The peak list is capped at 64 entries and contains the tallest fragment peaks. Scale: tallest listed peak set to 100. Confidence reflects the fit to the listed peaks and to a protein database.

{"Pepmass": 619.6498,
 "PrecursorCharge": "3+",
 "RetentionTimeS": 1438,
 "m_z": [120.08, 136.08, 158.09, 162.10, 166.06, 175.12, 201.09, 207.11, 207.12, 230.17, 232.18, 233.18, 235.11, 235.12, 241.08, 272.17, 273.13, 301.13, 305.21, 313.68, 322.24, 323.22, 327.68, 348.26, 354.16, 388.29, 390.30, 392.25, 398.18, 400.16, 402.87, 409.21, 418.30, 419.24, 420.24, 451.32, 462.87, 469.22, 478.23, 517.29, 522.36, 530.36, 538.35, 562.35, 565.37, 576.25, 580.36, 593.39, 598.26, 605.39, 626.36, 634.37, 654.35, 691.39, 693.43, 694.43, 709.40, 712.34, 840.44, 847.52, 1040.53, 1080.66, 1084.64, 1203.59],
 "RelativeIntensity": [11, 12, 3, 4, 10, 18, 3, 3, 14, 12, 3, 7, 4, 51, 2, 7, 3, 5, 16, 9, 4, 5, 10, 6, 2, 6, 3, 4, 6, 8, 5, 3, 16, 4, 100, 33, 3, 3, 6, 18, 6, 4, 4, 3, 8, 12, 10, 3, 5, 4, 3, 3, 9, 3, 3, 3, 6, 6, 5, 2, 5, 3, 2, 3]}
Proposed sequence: (tmtpro)-DPHYAEMEEK(tmtpro) (firm)
Modified residues: a TMTpro tag on the N-terminus and a TMTpro tag on K10; Chemical formula: C69[13C]14H127N15[15N]4O26S; Precursor mass error: +0.2 ppm; Bond coverage: 8 of 9; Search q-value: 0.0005; Neutral mass: 1855.928 Da; Residues whose order the peaks leave open: A5-E6
Peak identities:
m/z 420.24: b1
m/z 235.12: PH internal
m/z 451.32: y1
m/z 517.29: b2
m/z 305.21: whole tag
m/z 207.12: PH-CO internal
m/z 136.08: Imm-Y
m/z 580.36: y2
m/z 327.68: b3²⁺
m/z 654.35: b3
m/z 709.40: y3
m/z 398.18: PHY internal
m/z 301.13: HY internal
m/z 598.26: PHYAE internal
m/z 1040.53: y6
m/z 840.44: y4
m/z 235.11: YA internal
m/z 392.25: a1
m/z 207.11: YA-CO internal
m/z 562.35: y2-H2O
m/z 409.21: b4²⁺
m/z 1203.59: y7
m/z 469.22: PHYA internal
m/z 273.13: HY-CO internal
m/z 691.39: y3-H2O
m/z 201.09: AE internal
m/z 626.36: a3

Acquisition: Sample source (organism): Rattus norvegicus. Conditions of this sample: material: whole brain. The peptides result from digestion with trypsin. Spectra from Orbitrap Fusion, fragmentation method HCD.